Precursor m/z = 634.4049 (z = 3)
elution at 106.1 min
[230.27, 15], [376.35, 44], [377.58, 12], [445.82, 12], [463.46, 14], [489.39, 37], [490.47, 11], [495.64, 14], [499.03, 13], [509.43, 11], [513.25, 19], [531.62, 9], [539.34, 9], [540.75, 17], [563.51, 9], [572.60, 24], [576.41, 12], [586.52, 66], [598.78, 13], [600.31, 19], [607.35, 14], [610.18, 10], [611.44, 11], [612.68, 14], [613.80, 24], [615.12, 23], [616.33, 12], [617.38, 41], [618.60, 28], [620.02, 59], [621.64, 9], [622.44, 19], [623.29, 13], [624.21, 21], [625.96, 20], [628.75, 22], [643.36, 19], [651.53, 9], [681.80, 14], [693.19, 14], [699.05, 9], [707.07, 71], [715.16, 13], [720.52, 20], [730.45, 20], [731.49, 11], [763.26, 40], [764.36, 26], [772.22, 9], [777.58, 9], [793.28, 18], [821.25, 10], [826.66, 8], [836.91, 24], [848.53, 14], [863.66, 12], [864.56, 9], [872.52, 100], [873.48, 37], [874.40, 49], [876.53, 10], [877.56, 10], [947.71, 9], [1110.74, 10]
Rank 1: (tmt)-IERPVTVFLQLK(tmt) (0.99)
Modified residues: a TMT 6/10/11-plex tag on the N-terminus and a TMT 6/10/11-plex tag on K12; Molecular formula: C84[13C]8H155N19[15N]2O21; Precursor error: +0.7 ppm; Share of listed intensity explained: 29%; Protein: Nuclear factor NF-kappa-B p100 subunit (NFKB2, Q00653); Protein's organism: Homo sapiens; Neutral mass: 1900.193 Da; Residues whose order the peaks leave open: I1-V5
Peak labels:
mz,ion
376.35,y1
489.39,y2
617.38,y3
730.45,y4
877.56,y5
539.34,y7(2+)
463.46,b6(2+)
586.52,b8(2+)
707.07,b10(2+)
763.26,b11(2+)
611.44,b3-17
490.47,y2 isotope
731.49,y4 isotope

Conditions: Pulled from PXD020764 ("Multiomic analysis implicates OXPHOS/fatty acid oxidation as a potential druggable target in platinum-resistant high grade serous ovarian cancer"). The sample analysed here came from Homo sapiens. Cell lysates digested, acetyl-lysine peptides enriched with an antibody, TMT-10plex labelled with a pooled bridge channel, analysed by LC-MS/MS on an Orbitrap Fusion. Sample details: material: cells; health: high grade serous ovarian cancer; extract: acetyl-lysine peptide enrichment (acetylome); multiplexed conditions: cell line pairs (platinum-sensitive and resistant), carboplatin 8 h, 24 h or vehicle, plus bridge channel. The protease here was trypsin. Fragmentation was carried out by CID, with Orbitrap Fusion as the instrument. Fragment m/z values are accurate only to about 0.5.